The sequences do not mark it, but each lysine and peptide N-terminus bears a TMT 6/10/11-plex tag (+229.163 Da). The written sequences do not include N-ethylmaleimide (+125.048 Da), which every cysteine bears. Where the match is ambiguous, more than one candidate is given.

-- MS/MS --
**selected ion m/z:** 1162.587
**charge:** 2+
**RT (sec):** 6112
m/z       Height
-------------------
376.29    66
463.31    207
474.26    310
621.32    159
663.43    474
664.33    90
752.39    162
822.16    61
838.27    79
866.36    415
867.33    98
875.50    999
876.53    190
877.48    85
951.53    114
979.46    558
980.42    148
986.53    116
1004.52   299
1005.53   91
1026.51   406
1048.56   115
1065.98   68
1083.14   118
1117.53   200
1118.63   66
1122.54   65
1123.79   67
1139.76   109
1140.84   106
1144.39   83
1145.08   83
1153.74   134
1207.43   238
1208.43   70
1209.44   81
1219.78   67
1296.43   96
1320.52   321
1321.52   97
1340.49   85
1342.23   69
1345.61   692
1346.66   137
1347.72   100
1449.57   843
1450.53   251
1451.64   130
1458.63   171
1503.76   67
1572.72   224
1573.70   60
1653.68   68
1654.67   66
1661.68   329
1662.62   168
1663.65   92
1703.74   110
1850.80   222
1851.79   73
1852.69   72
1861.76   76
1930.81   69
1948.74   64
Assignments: 376.29 = y1+, 463.31 = y2+, 474.26 = b2+, 621.32 = b3+, 663.43 = y4+, 664.33 = y4+ isotope, 752.39 = b4+, 838.27 = a5+, 866.36 = b5+, 867.33 = b5+ isotope, 875.50 = y6+, 876.53 = y6+ isotope, 951.53 = a6+, 979.46 = b6+, 980.42 = b6+ isotope, 986.53 = y7-H2O+, 1004.52 = y7+, 1005.53 = y7+ isotope, 1117.53 = y8+, 1118.63 = y8+ isotope, 1153.74 = p-H2O++, 1207.43 = b7+, 1208.43 = b7+ isotope, 1320.52 = b8+, 1321.52 = b8+ isotope, 1345.61 = y9+, 1346.66 = y9+ isotope, 1449.57 = b9+, 1450.53 = b9+ isotope, 1458.63 = y10+, 1572.72 = y11+, 1573.70 = y11+ isotope, 1661.68 = b11+, 1662.62 = b11+ isotope, 1703.74 = y12+, 1850.80 = y13+, 1851.79 = y13+ isotope, 1861.76 = b13+, 1930.81 = b14-H2O+
Hits:
* EDFMNICIEPDTVSK (prob. 99%)
Molecular formula: C96[13C]8H164N20[15N]2O33S2 | Calculated monoisotopic mass: 2323.1482 Da | Bond coverage: 11 of 14 | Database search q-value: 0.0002 | Protein match: Acylglycerol kinase, mitochondrial (Agk, Q9ESW4) | Species: Mus musculus

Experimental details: In terms of species, the sample is from Mus musculus. The digesting enzyme was trypsin. Mass spectrometer LTQ Orbitrap Velos, fragmentation CID. Low-resolution MS/MS; allow 0.5 m/z on fragment masses.